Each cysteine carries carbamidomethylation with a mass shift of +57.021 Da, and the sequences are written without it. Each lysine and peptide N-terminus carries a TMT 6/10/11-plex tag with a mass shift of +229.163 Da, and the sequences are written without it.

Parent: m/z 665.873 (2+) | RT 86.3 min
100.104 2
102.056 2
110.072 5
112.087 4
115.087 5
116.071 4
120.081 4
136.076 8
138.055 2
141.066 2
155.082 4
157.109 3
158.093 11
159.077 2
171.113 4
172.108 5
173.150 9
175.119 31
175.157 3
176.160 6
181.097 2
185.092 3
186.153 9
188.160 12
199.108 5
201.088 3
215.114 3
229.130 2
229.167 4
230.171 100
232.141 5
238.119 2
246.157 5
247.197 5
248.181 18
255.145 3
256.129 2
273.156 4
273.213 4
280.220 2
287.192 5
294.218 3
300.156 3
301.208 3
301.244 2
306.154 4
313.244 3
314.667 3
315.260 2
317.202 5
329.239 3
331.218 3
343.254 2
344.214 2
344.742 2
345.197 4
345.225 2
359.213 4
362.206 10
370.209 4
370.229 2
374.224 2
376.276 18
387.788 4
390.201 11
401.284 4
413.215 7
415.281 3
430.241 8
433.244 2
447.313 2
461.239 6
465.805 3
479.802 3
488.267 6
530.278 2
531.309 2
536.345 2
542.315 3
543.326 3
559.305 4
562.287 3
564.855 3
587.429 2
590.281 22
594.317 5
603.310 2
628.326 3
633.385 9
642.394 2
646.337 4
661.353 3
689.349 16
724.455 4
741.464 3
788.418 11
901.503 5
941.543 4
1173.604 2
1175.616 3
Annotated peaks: 175.12 y1 +R, 232.14 y2 +G, 430.24 y4 +PT, 543.33 y5 +L, 642.39 y6 +V, 741.46 y7 +V, 941.54 y9 +AE, 390.20 b1 +C, 461.24 b2 +A, 590.28 b3 +E, 689.35 b4 +V, 788.42 b5 +V, 901.50 b6 +L, 157.11 y1-H2O, 158.09 y1-NH3, 215.11 y2-NH3, 413.22 y4-NH3, 362.21 a1, 433.24 a2, 562.29 a3, 661.35 a4, 238.12 internal-PTG-H2O, 256.13 internal-PTG, 300.16 internal-AEV, 102.06 Imm-E, 112.09 Imm-R-NH3, 230.17 whole tag
ID: CAEVVLPTGR
Conf.: very strong
Modifications: only the fixed ones
Theoretical neutral mass: 1329.7278 Da
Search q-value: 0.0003
Protein: phenylalanine--tRNA ligase (EHUX00137_LOCUS46952, R1F562)
Position in protein: 556-565
Measured neutral mass: 1329.731 Da

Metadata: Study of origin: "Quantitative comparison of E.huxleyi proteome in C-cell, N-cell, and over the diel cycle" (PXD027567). Sample source (organism): Emiliania huxleyi. The digest was prepared with trypsin. How were the spectra acquired? On Q Exactive HF, using HCD.